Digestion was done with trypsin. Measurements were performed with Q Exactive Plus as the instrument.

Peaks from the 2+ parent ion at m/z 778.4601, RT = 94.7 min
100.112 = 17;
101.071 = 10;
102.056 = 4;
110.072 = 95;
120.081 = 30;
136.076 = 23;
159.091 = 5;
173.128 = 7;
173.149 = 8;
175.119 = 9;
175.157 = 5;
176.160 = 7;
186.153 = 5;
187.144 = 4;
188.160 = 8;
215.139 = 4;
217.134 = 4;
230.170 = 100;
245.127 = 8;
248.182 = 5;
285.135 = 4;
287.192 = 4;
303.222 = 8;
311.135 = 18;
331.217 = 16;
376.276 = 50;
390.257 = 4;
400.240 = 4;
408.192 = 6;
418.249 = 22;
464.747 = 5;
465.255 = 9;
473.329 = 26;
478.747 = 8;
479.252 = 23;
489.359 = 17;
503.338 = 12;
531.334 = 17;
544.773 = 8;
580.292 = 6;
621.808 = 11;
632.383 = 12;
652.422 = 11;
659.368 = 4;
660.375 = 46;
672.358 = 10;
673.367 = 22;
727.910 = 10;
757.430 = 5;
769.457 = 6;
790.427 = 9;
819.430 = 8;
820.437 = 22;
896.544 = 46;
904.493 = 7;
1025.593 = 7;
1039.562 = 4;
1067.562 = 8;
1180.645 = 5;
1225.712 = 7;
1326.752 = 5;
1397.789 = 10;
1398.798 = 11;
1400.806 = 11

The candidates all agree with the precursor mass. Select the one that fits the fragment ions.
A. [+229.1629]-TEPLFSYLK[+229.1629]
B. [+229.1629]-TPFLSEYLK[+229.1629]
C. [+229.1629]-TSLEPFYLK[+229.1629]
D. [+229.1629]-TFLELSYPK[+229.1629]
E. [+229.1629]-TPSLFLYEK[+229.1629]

C

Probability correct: 99%
Peak annotations: immonium E 102.056 | immonium F 120.081 | immonium Y 136.076 | cleaved tag 230.170 | a(1) 303.222 | b(1) 331.217 | y(1) 376.276 | a(2) 390.257 | b(2)-H2O 400.240 | int. PFY 408.192 | b(2) 418.249 | y(2) 489.359 | a(3) 503.338 | b(3) 531.334 | a(4) 632.383 | y(3) 652.422 | b(4) 660.375 | b(5) 757.430 | prec-H2O^2 769.457 | y(5) 896.544 | b(6) 904.493 | y(6) 1025.593 | a(7) 1039.562 | b(7) 1067.562 | b(8) 1180.645 | y(8) 1225.712